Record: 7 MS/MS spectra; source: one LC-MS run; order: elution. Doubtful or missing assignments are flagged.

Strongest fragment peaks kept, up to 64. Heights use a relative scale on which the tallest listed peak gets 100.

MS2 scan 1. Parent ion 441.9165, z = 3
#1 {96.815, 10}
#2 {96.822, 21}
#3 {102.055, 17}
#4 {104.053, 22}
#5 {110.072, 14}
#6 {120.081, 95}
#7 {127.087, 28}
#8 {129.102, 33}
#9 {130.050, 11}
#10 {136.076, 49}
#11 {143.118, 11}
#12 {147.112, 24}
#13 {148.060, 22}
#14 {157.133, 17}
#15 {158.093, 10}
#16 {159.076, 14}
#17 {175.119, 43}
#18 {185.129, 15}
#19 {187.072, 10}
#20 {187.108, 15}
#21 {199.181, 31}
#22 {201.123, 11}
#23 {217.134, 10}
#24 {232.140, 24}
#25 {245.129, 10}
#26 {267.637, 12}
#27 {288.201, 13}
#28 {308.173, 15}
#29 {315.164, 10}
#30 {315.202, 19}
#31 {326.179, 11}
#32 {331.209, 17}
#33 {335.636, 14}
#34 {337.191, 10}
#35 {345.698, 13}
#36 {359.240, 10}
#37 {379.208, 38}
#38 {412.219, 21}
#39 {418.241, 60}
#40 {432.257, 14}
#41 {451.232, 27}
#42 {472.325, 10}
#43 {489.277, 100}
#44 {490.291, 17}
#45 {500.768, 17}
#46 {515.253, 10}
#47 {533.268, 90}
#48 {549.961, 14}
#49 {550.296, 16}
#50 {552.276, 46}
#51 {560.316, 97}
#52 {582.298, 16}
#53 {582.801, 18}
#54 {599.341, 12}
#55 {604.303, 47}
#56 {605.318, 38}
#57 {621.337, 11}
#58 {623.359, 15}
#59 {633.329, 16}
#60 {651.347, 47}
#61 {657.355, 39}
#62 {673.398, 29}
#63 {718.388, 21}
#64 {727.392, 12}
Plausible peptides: {"PAAPGTGVIAGGSIR": "99%"}
Calculated mass: 1322.7306 Da
Precursor mass error: -2.2 ppm
Matched intensity: 28%
Assignments:
175.119 y1
288.201 y2
432.257 y4
489.277 y5
560.316 y6
673.398 y7
337.191 b4
552.276 b7
651.347 b8
158.093 y1-NH3
633.329 b8-H2O
315.164 internal-GTGV
412.219 internal-PGTGV

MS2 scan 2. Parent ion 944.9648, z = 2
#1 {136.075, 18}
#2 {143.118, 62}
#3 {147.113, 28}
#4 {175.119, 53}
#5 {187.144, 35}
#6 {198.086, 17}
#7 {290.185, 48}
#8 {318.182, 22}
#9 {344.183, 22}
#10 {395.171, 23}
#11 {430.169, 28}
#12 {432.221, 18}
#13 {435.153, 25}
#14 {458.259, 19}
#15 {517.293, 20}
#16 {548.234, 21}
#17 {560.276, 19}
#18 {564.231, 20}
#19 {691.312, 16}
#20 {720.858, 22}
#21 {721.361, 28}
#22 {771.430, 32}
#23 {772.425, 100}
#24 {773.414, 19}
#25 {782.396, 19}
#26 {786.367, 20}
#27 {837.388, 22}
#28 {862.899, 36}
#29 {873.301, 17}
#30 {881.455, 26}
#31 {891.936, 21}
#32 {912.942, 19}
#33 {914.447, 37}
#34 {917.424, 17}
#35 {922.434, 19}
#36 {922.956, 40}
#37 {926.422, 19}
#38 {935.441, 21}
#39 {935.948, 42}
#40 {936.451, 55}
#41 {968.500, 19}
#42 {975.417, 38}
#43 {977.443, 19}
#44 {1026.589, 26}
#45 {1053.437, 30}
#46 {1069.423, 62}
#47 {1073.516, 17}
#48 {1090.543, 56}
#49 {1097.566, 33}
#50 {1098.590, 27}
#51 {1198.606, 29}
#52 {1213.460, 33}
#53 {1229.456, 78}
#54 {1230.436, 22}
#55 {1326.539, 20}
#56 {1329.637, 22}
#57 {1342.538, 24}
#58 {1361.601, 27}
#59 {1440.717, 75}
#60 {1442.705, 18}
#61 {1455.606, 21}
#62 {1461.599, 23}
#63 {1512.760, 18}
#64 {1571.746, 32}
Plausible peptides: {"[Carbamidomethyl]-IFNQMTESHQVGELAK": "70%", "something else": "30%"}
Assignments:
147.113 y1
517.293 y5
968.500 y9
1097.566 y10
1198.606 y11
1329.637 y12
1571.746 y14
786.367 y14²⁺
318.182 b2
432.221 b3
560.276 b4
691.312 b5
862.899 b15-H2O²⁺
143.118 a1
290.185 a2
935.948 precursor-H2O²⁺
936.451 precursor-NH3²⁺

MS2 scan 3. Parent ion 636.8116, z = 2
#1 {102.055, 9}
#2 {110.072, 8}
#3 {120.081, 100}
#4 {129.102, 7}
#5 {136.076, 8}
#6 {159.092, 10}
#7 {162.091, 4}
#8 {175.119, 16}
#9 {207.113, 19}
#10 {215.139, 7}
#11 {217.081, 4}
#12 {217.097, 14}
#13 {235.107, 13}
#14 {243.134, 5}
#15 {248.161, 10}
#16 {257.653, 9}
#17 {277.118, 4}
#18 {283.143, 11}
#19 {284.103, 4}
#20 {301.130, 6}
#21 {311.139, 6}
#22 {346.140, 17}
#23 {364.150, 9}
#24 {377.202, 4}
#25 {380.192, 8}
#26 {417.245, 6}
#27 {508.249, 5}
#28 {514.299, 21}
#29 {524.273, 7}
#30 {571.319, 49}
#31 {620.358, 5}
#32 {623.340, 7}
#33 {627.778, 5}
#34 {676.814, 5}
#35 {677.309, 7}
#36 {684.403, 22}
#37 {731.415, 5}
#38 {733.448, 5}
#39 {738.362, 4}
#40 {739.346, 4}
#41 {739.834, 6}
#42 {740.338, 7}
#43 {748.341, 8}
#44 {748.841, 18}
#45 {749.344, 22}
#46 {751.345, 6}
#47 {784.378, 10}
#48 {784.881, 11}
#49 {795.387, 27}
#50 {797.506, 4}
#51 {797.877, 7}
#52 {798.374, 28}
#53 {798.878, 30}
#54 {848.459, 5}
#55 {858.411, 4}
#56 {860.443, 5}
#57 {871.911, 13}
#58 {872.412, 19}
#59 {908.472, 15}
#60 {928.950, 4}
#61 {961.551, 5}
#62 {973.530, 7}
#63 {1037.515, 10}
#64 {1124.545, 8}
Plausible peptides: {"FSELGDVFETK as its M+1 isotope": "99%"}
Calculated mass: 1270.6081 Da
Matched intensity: 37%
Assignments:
248.161 y2
377.202 y3
524.273 y4
623.340 y5
738.362 y6
795.387 y7
908.472 y8
1037.515 y9
1124.545 y10
235.107 b2
364.150 b3
129.102 y1-H2O
217.097 b2-H2O
346.140 b3-H2O
207.113 a2
102.055 imm(E)
120.081 imm(F)

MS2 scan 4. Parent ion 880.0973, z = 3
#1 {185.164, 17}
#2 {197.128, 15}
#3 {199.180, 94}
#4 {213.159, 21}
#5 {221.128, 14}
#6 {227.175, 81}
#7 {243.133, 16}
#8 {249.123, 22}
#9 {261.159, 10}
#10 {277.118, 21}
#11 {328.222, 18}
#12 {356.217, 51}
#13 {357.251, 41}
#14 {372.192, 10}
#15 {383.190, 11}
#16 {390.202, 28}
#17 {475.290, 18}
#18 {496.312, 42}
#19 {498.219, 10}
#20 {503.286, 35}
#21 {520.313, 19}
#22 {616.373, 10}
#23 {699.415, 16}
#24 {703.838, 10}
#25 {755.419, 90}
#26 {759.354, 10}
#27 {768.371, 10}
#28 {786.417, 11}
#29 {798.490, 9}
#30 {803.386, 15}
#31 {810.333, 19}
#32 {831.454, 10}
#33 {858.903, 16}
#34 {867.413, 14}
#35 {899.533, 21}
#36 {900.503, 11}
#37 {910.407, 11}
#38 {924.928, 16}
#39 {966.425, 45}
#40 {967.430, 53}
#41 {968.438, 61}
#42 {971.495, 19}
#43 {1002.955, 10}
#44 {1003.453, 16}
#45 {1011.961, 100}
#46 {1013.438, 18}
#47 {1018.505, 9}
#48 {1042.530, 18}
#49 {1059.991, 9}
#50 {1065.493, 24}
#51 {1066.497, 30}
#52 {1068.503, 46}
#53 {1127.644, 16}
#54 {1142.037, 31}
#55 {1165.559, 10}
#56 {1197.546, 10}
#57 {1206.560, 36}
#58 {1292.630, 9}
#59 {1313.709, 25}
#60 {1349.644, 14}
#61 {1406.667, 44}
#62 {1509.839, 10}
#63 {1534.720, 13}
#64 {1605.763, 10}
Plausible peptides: no confident match

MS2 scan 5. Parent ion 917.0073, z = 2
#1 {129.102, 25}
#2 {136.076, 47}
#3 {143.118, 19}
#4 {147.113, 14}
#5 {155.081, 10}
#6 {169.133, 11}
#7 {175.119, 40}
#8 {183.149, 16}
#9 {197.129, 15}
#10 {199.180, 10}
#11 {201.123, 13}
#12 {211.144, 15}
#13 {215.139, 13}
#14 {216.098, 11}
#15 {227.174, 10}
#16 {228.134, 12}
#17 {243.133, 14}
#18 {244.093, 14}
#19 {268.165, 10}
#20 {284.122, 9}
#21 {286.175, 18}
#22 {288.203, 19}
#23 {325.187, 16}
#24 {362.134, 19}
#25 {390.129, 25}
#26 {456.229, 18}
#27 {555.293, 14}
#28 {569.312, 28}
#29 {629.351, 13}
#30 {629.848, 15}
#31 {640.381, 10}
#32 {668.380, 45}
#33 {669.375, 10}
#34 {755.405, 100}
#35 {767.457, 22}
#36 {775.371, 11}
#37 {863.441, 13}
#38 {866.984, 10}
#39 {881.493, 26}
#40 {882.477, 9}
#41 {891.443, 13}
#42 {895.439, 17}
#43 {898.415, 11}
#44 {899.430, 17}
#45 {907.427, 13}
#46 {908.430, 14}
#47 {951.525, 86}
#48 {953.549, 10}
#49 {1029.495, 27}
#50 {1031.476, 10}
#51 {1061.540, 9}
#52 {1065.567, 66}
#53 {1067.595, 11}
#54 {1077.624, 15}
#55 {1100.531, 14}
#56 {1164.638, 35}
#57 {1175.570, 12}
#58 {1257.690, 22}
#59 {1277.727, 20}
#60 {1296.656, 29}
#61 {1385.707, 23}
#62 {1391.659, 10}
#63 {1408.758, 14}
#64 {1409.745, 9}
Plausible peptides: {"VPGGLMLVNPVPPTGEVR as its M+1 isotope": "99%"}
Calculated mass: 1831.0026 Da
Matched intensity: 48%
Assignments:
175.119 y1
755.405 y7
951.525 y9
1065.567 y10
1164.638 y11
1277.727 y12
1408.758 y13
866.984 y17²⁺
197.129 b2
555.293 b6
668.380 b7
767.457 b8
881.493 b9
1077.624 b11
169.133 a2
640.381 a7
155.081 internal-PG
228.134 internal-GGL
325.187 internal-PGGL
456.229 internal-PGGLM
569.312 internal-PGGLML

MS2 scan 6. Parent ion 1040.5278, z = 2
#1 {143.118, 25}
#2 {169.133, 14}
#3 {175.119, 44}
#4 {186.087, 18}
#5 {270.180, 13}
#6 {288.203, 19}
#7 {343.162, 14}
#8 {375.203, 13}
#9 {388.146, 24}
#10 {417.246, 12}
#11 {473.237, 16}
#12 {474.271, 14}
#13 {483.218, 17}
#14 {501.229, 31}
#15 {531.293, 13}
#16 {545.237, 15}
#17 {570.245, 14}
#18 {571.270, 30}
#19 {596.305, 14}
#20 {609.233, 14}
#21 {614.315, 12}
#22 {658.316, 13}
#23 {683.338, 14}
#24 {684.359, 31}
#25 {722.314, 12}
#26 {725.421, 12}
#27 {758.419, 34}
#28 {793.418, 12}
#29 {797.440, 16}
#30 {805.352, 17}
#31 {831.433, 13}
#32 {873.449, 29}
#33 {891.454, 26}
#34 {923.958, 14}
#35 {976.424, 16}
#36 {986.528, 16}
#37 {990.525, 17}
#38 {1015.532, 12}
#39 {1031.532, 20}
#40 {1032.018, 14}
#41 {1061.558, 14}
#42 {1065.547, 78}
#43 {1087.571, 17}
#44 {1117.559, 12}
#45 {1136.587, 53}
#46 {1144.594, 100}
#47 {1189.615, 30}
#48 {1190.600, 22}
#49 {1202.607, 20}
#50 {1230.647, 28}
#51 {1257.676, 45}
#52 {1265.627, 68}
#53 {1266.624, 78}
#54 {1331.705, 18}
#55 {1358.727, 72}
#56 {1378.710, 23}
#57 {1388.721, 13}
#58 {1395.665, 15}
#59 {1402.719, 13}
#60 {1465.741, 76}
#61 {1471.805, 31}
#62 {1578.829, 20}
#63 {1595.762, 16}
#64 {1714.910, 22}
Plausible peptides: {"FAM[Oxidation]N[Deamidated]GALTIGTLDGANVEIR": "95%"}
Calculated mass: 2079.0307 Da
Precursor mass error: +5.0 ppm
Matched intensity: 36%
Assignments:
175.119 y1
288.203 y2
417.246 y3
758.419 y7
873.449 y8
986.528 y9
1087.571 y10
1144.594 y11
1257.676 y12
1358.727 y13
1471.805 y14
1714.910 y17
609.233 b6
722.314 b7
684.359 y6-NH3
545.237 b6-CH4SO
658.316 b7-CH4SO
805.352 b8-H2O
1032.018 precursor-NH3²⁺
343.162 internal-NVE

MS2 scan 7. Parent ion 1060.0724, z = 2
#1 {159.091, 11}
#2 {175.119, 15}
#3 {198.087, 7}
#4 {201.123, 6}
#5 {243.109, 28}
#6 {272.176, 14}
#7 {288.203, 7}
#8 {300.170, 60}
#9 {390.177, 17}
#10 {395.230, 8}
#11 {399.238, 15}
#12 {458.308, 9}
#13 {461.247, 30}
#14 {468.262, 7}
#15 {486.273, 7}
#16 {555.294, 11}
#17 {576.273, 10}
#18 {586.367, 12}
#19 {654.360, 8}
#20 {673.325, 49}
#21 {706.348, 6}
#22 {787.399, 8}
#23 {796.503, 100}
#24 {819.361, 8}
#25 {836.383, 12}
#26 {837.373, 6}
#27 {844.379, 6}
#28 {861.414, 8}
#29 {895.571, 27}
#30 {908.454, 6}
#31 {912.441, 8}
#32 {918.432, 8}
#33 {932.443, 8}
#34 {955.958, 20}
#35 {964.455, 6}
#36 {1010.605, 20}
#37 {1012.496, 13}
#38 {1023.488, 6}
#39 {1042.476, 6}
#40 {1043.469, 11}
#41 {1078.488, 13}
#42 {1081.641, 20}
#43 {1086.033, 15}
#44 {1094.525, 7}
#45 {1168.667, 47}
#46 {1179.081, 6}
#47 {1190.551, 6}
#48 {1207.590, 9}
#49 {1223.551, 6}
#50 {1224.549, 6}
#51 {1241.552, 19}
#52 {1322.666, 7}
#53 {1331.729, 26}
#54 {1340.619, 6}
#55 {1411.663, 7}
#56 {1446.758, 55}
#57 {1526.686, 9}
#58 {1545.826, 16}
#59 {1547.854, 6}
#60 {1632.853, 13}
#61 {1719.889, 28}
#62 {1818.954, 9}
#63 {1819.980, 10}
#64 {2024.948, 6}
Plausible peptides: {"LWVSSVDYSADVPIGAGILR as its M+1 isotope": "99%"}
Calculated mass: 2117.1157 Da
Matched intensity: 58%
Assignments:
175.119 y1
288.203 y2
458.308 y4
586.367 y6
796.503 y8
895.571 y9
1010.605 y10
1081.641 y11
1168.667 y12
1331.729 y13
1446.758 y14
1545.826 y15
1632.853 y16
1719.889 y17
1818.954 y18
300.170 b2
399.238 b3
486.273 b4
787.399 b7
1223.551 b11
468.262 b4-H2O
555.294 b5-H2O
654.360 b6-H2O
932.443 b8-H2O
272.176 a2
159.091 imm(W)
1224.549 b11 isotope

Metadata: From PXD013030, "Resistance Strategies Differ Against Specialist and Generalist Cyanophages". Proteolysis: trypsin. Run on Q Exactive, fragmented with HCD.